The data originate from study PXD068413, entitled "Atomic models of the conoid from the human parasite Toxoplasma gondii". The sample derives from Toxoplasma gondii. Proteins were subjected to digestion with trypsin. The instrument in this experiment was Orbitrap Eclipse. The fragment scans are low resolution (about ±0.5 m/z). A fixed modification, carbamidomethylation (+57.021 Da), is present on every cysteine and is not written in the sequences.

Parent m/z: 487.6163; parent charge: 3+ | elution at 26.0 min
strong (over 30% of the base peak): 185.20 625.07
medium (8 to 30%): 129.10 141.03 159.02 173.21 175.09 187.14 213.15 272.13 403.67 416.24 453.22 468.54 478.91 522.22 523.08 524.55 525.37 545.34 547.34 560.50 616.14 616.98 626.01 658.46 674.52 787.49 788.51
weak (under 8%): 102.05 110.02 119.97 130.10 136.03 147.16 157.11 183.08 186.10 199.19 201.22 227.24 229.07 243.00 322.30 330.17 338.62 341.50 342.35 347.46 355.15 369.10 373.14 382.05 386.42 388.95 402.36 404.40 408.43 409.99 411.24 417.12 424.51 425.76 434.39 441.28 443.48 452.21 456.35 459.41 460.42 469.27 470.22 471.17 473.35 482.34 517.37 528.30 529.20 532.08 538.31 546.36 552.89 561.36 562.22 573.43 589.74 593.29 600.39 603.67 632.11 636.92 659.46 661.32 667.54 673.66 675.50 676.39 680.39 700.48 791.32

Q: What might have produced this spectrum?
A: {"LVEAIELHQRPR": 0.99}

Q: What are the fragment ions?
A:
- 110.02: immonium H
- 175.09: y1
- 185.20: a2
- 213.15: b2
- 272.13: y2
- 403.67: y6++
- 453.22: b8++
- 468.54: y7++
- 560.50: y9++
- 625.07: y10++
- 674.52: y11++

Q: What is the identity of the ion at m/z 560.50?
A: The peak at m/z 560.50 belongs to y9++, i.e. the last 9 residues (AIELHQRPR), charge 2+.

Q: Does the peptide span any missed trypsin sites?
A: Count: 0.